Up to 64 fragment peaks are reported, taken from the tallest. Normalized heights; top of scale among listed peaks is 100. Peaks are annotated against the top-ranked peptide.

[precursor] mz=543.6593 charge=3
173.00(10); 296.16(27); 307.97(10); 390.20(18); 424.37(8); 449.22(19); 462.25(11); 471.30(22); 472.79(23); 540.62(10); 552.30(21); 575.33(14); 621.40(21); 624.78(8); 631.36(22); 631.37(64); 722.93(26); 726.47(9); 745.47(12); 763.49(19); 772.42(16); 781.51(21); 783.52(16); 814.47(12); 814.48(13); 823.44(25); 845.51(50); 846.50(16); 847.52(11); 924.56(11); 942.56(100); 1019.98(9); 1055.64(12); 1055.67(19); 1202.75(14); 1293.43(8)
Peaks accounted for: 631.37 -> y6, 845.51 -> y8 +TL, 942.56 -> y9 +P, 1055.64 -> y10 +L, 924.56 -> y9-18, 296.16 -> b3-18, 471.30 -> int(IFLP)
Top hit: AIEIFLPTLGGKLEK
P(correct): 0.90
Calculated monoisotopic mass: 1627.9549 Da
Mass error: +0.7 ppm
Cleavages seen: 4 of 14
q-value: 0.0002
Organism: Chryseobacterium nematophagum
Precursor neutral mass: 1627.956 Da

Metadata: Origin (species): Chryseobacterium nematophagum. The sample: material: culture supernatant (secreted proteins); genotype: wild type; time: overnight culture; extract: TCA precipitation. Digested with trypsin. Run on timsTOF HT.